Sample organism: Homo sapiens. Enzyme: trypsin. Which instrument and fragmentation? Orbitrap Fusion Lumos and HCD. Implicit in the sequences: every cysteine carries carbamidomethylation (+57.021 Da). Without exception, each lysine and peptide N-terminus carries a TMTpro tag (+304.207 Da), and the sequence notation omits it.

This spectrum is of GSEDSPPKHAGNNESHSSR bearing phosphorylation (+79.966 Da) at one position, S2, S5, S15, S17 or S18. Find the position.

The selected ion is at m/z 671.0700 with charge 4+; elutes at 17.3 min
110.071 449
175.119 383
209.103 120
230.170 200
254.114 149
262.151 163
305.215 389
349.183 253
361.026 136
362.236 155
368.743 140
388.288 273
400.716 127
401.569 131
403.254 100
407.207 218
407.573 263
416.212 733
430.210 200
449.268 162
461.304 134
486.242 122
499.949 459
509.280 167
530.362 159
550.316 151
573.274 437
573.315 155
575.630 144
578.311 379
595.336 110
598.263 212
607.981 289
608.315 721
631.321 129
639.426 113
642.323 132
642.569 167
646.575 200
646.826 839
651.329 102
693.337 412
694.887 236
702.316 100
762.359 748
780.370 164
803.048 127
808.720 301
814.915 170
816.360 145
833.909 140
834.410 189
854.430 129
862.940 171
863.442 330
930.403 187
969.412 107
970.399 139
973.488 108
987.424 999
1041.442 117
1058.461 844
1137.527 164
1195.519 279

Result: site S5, GSEDS[Phospho]PPKHAGNNESHSSR. Fits S5, not S2: b2 at 449.268, b3 at 578.311 and b4 at 693.337. y5 at 573.274, y9 at 987.424 and y10 at 1058.461 can be explained by S5 but not by S15. On the basis of y5 at 573.274, y9 at 987.424 and y10 at 1058.461, the site that fits is S5, not S17.

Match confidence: firm, 99%
Matched peaks: Imm-H (110.071), y1 (175.119), internal HA (209.103), y2 (262.151), tag ion (305.215), y3 (349.183), b1 (362.236), b2 (449.268), y4 (486.242), internal PK (530.362), a3 (550.316), y5 (573.274), y13^3+ (575.630), b3 (578.311), y11^2+ (598.263), y14^3+ (607.981), prec-H3PO4^4+ (646.575), b4 (693.337), b8-H3PO4^2+ (694.887), y6 (702.316), b5-H3PO4 (762.359), y7 (816.360), y13-NH3^2+ (854.430), y13^2+ (862.940), y13^2+ 13C (863.442), y8 (930.403), y9-H2O (969.412), y9-NH3 (970.399), y9 (987.424), y10-NH3 (1041.442), y10 (1058.461), y11 (1195.519)